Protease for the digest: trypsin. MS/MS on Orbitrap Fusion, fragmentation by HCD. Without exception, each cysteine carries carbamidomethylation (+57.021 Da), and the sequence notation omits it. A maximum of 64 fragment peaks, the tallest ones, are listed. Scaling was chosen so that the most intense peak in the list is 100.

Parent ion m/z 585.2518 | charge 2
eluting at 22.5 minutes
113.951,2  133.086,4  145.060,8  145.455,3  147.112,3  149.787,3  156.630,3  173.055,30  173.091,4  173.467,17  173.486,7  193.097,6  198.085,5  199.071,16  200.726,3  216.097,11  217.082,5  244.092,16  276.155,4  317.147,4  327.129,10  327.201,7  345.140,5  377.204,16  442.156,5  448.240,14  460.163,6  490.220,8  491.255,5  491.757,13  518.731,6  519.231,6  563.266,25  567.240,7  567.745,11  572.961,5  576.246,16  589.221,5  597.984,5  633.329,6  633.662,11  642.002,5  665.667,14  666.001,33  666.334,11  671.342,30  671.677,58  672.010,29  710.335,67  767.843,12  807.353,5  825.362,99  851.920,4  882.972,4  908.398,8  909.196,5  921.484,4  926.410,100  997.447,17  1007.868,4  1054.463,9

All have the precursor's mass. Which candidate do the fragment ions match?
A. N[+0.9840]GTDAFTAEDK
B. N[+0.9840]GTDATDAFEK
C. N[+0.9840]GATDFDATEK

Select C (N[+0.9840]GATDFDATEK). Looking at matched b and y ions, we get 7 for A, 7 for B and 14 for C.

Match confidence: high
Peak annotations:
a2: 145.060
y1: 147.112
b2: 173.055
int AT: 173.091
int TD-H2O: 199.071
a3: 216.097
int TD: 217.082
b3: 244.092
y2: 276.155
a4: 317.147
b4-H2O: 327.129
b4: 345.140
y3: 377.204
b5-H2O: 442.156
y4: 448.240
b5: 460.163
y9-H2O^2+: 490.220
y10-H2O^2+: 518.731
y10-H2O^2+ M+1: 519.231
y5: 563.266
precursor-H2O^2+: 576.246
b6-H2O: 589.221
y6: 710.335
y7-H2O: 807.353
y7: 825.362
y8-H2O: 908.398
y8: 926.410
y9: 997.447
y10: 1054.463